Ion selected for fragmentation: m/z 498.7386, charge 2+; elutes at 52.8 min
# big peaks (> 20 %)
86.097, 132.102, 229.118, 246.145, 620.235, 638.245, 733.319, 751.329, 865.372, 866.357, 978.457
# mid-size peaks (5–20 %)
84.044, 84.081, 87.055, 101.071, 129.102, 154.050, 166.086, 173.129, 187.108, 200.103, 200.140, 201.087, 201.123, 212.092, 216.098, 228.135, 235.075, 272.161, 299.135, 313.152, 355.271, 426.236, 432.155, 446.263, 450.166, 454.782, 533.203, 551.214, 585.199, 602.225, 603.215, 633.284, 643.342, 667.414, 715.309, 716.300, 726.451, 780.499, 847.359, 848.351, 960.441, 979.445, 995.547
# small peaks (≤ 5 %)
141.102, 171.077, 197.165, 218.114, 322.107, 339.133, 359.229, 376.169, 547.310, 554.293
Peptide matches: {"SM(ox)SQTSINL": "confident"}
Modified residues: oxidation on M2
Molecular formula: C39H69N11O17S
Monoisotopic mass: 995.4594 Da
Error: +3.3 ppm
Explained intensity: 59%
Bond coverage: 7 of 8
Source protein: Polyhomeotic-like protein 3 (PHC3, Q8NDX5)
Neutral mass: 995.463 Da
Order taken from the database: S1-M2
Peak annotations: 86.10 [imm L/I], 246.15 [y2], 733.32 [b7-H2O], 865.37 [b8], 620.24 [b6-H2O], 751.33 [b7], 132.10 [y1], 229.12 [y2-NH3], 638.25 [b6], 551.21 [b5], 235.08 [b2], 87.06 [imm N], 173.13 [internal-SI-CO], 847.36 [b8-H2O], 228.14 [y2-H2O], 848.35 [b8-NH3], 450.17 [b4], 533.20 [b5-H2O], 201.12 [internal-SI], 84.04 [imm Q-NH3], 432.16 [b4-H2O], 101.07 [imm Q], 446.26 [y4], 216.10 [internal-SQ], 322.11 [b3], 359.23 [y3], 547.31 [y5], 171.08 [b2-CH4SO]
Likely co-fragmented peptide: KLLPGSAIQA, 2+, precursor 499.31. Ions: 218.11 [y2], 355.27 [b3], 643.34 [y7], 667.41 [b7], 780.50 [b8]

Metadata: Sample: Homo sapiens. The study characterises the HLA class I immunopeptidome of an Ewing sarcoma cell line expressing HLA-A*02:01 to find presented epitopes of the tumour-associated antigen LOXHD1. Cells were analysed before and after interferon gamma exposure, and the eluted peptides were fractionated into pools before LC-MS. Recorded for this sample: run type: fraction series; strain: SK-N-MC expressing HLA-A*02:01; material: cells; health: Ewing sarcoma; treatment: untreated; extract: HLA class I peptides (bb7.2 immunoprecipitation); fraction: 7. Enzyme field: none; sample not digested. Acquisition instrument: Orbitrap Fusion.